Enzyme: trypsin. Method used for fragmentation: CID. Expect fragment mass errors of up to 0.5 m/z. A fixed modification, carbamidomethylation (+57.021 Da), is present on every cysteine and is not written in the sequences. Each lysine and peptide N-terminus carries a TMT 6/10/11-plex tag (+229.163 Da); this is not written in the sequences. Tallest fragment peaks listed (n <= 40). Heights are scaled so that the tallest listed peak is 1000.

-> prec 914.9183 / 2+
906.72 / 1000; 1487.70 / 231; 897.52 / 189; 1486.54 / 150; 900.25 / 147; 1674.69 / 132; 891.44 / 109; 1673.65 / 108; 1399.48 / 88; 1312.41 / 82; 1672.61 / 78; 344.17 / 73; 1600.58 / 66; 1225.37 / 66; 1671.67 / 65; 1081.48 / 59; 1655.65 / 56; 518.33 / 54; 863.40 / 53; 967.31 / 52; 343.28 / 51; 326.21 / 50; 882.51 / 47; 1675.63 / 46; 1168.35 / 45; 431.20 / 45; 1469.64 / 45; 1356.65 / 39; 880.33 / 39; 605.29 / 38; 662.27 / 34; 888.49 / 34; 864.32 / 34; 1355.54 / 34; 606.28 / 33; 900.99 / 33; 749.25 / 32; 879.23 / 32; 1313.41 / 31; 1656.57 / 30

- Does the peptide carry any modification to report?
  No, none to report.

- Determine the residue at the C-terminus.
  The residue is arginine (R).

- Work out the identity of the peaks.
  343.28: y_3 | 879.23: y_9 | 344.17: b_1 | 431.20: b_2 | 518.33: b_3 | 605.29: b_4 | 662.27: b_5 | 749.25: b_6 | 863.40: b_7 | 1355.54: b_13 | 1486.54: b_14 | 326.21: y_3-NH3 | 1469.64: b_14-NH3 | 906.72: p-NH3++ | 864.32: b_7 13C

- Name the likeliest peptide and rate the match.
  NSSSGSNSGSSSSMPAR, 99%